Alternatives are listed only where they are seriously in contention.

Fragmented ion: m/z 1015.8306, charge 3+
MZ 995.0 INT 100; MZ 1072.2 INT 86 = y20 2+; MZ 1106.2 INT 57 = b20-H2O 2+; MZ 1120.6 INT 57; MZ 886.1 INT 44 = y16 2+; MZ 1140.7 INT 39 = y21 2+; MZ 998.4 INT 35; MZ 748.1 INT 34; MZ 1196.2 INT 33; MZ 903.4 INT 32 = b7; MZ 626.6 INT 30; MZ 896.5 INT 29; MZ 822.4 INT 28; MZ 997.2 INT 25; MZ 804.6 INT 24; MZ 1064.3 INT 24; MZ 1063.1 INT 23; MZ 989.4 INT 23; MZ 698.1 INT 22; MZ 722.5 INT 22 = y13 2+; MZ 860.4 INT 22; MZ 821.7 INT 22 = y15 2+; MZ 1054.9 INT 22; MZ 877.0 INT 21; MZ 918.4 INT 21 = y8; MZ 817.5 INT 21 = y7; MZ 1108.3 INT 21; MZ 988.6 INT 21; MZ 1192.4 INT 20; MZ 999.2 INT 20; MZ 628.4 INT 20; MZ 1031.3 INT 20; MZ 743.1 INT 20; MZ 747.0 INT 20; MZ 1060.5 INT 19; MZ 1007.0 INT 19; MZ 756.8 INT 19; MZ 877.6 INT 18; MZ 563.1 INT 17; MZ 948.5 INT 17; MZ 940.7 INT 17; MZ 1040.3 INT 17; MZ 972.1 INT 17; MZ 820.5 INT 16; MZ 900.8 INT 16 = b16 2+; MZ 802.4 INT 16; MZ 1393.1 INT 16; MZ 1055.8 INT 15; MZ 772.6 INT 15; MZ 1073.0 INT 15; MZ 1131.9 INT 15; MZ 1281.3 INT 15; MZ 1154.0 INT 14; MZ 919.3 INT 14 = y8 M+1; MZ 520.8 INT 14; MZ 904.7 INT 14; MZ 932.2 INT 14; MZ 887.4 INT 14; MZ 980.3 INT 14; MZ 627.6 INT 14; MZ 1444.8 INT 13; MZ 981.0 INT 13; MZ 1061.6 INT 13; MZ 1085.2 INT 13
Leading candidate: VYVYLQHPAGM[Oxidation]EPTPTLTLTGHDEFGR (strong, 90%)
Modifications: oxidation on M11; Precursor error: -0.1 ppm; Share of listed intensity explained: 25%; Bonds covered: 8 of 26; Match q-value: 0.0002; Protein match: Integrin subunit alpha 5 (ITGA5, A0A5F5PIJ7); Precursor neutral mass: 3044.470 Da

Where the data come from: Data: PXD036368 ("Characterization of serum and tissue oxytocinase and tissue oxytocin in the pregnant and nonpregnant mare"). Sample: Equus caballus. The peptides come from proteins digested with trypsin. For these measurements the instrument was Orbitrap Fusion. Fragment m/z values are accurate only to about 0.5.